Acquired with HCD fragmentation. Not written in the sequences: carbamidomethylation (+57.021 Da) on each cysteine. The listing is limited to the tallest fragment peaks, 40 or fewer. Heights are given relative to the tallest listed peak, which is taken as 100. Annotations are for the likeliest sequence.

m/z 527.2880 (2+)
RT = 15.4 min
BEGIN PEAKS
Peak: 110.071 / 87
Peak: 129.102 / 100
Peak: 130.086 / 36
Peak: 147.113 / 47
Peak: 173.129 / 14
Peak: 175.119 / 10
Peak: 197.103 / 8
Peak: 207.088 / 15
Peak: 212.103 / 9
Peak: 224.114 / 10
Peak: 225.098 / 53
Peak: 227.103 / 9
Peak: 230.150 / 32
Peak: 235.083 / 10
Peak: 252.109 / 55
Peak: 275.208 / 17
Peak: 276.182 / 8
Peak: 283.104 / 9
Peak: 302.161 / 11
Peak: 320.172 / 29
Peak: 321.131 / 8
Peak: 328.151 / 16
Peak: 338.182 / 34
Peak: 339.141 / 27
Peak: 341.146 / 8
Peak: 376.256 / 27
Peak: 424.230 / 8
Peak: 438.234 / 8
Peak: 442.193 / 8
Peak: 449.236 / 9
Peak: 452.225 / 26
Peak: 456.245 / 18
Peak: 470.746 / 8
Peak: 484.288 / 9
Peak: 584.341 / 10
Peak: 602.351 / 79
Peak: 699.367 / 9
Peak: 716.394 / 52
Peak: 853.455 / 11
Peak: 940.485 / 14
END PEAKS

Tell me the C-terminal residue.
Residue: lysine (K).

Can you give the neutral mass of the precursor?
Using (m/z − 1.00728) × 2, the mass is 1052.561 Da.

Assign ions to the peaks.
y1 +K = 147.11, y2 +K = 275.21, y3 +T = 376.26, y5 +PE = 602.35, y6 +N = 716.39, y7 +H = 853.46, y8 +S = 940.49, y8(2+) = 470.75, b3 +ISH = 338.18, b4 +N = 452.23, y1-H2O = 129.10, y1-NH3 = 130.09, y5-H2O = 584.34, y6-NH3 = 699.37, b3-H2O = 320.17, a2 = 173.13, a4 = 424.23, internal SH-CO = 197.10, internal SH-H2O = 207.09, internal NP = 212.10, internal HN-CO = 224.11, internal SH = 225.10, internal PE = 227.10, internal TK = 230.15, internal HN = 252.11, internal SHN-H2O = 321.13, internal PET = 328.15, internal SHN = 339.14, internal NPE = 341.15, internal NPET = 442.19, internal PETK = 456.25, Imm-H = 110.07

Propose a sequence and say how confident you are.
ISHNPETKK, probability 0.99